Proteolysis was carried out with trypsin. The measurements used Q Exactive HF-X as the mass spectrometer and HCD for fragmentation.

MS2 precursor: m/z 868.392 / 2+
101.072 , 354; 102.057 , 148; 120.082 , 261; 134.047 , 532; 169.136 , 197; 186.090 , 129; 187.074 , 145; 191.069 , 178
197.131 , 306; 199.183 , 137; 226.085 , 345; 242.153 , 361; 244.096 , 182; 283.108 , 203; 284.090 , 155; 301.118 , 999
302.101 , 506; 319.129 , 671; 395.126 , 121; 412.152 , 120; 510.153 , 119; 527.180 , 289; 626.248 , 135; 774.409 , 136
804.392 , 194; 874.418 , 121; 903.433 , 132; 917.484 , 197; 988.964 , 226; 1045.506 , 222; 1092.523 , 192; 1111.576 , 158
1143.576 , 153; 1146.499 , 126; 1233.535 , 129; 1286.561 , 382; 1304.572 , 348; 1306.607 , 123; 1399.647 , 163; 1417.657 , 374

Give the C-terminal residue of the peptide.
The residue is aspartate (D).

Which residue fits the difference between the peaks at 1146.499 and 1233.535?
Delta = 87.036; match: serine (S) (residue mass 87.032).

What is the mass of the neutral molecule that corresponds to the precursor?
From (m/z − 1.00728) × 2 we get 1734.769 Da.

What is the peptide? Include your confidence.
ENGEDVFAHFSAIQGD
Probability correct: 0.99

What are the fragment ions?
imm(Q) 101.072, a1 102.057, imm(F) 120.082, y1 134.047, int. QG 186.090, int. GE 187.074, y2 191.069, b2-H2O 226.085, int. IQ 242.153, b2 244.096, b3-H2O 283.108, b3-NH3 284.090, b3 301.118, y3-NH3 302.101, y3 319.129, b4-H2O 412.152, b5-H2O 527.180, b6-H2O 626.248, y8 874.418, y10 1092.523, b10 1146.499, b11 1233.535, b12-H2O 1286.561, b12 1304.572, b13-H2O 1399.647, b13 1417.657

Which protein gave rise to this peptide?
Cold-shock protein (KII88_07250, A0AB35G037, Leuconostoc gelidum), residues 21 to 36.

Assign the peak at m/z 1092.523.
The identity of the m/z 1092.523 peak is y10: the last 10 residues (FAHFSAIQGD), charge 1+.

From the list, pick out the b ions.
b2, b3, b10, b11, b12 and b13.